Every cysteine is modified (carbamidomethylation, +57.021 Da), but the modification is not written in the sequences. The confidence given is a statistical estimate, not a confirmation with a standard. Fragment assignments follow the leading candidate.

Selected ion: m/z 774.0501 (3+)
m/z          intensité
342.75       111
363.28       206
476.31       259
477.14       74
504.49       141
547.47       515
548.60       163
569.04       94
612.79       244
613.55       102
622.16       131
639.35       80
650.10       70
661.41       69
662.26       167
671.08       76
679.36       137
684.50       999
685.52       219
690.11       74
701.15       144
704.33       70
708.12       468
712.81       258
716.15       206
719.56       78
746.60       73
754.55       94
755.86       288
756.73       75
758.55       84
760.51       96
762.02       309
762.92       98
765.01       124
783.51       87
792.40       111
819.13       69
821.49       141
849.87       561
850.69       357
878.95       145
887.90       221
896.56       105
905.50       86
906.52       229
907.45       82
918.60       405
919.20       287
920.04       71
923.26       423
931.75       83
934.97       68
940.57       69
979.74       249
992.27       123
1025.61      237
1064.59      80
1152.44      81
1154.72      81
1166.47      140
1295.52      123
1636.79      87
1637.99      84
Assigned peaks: 342.75 [y6 2+]; 363.28 [y3]; 476.31 [y4]; 477.14 [y4 isotope]; 547.47 [y5]; 548.60 [y5 isotope]; 569.04 [y10-H2O 2+]; 612.79 [y16 3+]; 639.35 [b11-H2O 2+]; 661.41 [b6-H2O]; 679.36 [b6]; 684.50 [y6]; 685.52 [y6 isotope]; 708.12 [y12 2+]; 712.81 [b12 2+]; 716.15 [y18 3+ or b19 3+]; 760.51 [b13-H2O 2+]; 765.01 [y13 2+]; 783.51 [y7]; 792.40 [b7]; 819.13 [b14 2+]; 821.49 [y14 2+]; 849.87 [y15 2+]; 887.90 [b15 2+]; 896.56 [y8]; 906.52 [b8]; 907.45 [b8 isotope]; 918.60 [y16 2+]; 923.26 [b16 2+]; 979.74 [b17 2+]; 992.27 [y17 2+]; 1025.61 [y9]; 1154.72 [y10]; 1166.47 [b10]; 1295.52 [b11]; 1636.79 [b14]
Candidates:
1) SSYFHGLNPYEELVHAISTR 99%
Theoretical neutral mass: 2319.1284 Da
Mass error: +0.0 ppm
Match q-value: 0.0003
Source protein: DNA-directed RNA polymerase subunit (OsJ_05410, B9F2S6)
Protein's organism: Oryza sativa
Precursor neutral mass: 2319.128 Da
Order not shown by the fragments: S1-Y3, P9-Y10, S18-R20

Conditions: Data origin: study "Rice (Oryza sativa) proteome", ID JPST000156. Material from Oryza sativa was analysed. Experimental condition: material: undifferentiated cultured cells; extract: tryptic digest. Protease: trypsin. Instrument used: LTQ Orbitrap. Expect fragment mass errors of up to 0.5 m/z.